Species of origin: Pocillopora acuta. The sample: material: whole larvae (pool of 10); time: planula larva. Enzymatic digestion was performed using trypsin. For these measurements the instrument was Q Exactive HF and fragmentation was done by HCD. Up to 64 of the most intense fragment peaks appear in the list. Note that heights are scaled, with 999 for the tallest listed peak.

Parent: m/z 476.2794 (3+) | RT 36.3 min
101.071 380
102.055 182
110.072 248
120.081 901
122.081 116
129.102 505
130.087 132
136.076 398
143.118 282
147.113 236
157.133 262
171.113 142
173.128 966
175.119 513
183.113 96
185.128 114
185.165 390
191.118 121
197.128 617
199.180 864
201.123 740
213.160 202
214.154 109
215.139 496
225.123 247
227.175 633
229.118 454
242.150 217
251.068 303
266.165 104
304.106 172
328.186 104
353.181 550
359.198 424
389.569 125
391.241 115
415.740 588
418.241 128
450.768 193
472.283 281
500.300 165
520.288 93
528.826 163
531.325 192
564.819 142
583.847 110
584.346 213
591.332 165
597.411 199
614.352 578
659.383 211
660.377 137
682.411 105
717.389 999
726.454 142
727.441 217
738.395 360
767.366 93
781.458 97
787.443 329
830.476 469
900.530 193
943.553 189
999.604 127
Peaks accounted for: 101.071 is Q immonium, 102.055 is a1, 175.119 is y1, 215.139 is a2, 225.123 is b2-H2O, 266.165 is y4^2, 353.181 is b3-H2O, 359.198 is y6^2, 415.740 is y7^2, 418.241 is y3, 472.283 is y8^2, 528.826 is y9^2, 531.325 is y4, 583.847 is y10-H2O^2, 584.346 is y10-NH3^2, 717.389 is y6, 830.476 is y7, 943.553 is y8
Likeliest peptide: ELQLLIGELKDR [almost certain]
Modified residues: none; Explained intensity: 32%; Bonds covered: 7 of 11; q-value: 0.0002; Measured neutral mass: 1425.816 Da